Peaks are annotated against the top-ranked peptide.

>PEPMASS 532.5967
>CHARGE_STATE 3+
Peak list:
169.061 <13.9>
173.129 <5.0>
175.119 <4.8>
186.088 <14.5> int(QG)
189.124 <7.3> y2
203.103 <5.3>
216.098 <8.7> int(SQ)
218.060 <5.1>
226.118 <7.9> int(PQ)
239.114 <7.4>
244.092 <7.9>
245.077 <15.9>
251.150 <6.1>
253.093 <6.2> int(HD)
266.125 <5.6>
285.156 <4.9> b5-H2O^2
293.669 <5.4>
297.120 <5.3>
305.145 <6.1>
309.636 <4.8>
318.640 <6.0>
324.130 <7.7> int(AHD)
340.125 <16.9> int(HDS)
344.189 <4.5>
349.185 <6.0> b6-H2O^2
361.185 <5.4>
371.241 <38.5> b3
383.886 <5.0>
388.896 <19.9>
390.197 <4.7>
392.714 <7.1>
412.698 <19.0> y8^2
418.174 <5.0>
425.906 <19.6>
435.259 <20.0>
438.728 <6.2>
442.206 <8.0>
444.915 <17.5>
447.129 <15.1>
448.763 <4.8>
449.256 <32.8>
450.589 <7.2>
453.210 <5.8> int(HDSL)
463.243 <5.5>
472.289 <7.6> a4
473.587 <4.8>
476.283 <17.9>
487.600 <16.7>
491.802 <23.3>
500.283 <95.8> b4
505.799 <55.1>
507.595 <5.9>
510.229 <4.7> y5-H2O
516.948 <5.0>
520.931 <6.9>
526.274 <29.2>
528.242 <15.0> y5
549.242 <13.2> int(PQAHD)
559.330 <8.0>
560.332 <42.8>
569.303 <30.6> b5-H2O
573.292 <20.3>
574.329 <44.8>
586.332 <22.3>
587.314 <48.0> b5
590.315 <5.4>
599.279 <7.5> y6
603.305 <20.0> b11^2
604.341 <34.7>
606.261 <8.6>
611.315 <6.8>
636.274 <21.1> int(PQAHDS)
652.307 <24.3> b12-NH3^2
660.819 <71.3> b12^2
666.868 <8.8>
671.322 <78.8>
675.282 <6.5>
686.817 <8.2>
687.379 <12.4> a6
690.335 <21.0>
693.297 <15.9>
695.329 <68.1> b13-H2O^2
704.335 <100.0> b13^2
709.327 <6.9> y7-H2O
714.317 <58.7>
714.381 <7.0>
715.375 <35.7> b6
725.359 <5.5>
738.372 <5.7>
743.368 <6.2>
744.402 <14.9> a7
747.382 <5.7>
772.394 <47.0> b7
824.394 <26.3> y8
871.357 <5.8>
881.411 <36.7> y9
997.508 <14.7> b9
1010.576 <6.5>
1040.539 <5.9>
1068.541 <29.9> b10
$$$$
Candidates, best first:
#1 RTLESQGPQAHDSLG: 99%
Modifications: none
Molecular formula: C65H106N22O25
Monoisotopic mass: 1594.7699 Da
Error: -1.0 ppm
Protein: Osteoclast stimulatory transmembrane protein (Ocstamp, Q9D611)
Location: 478-492
Protein's organism: Mus musculus

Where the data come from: Take into account that no protease digestion was applied to these peptides. Instrument used: Q Exactive.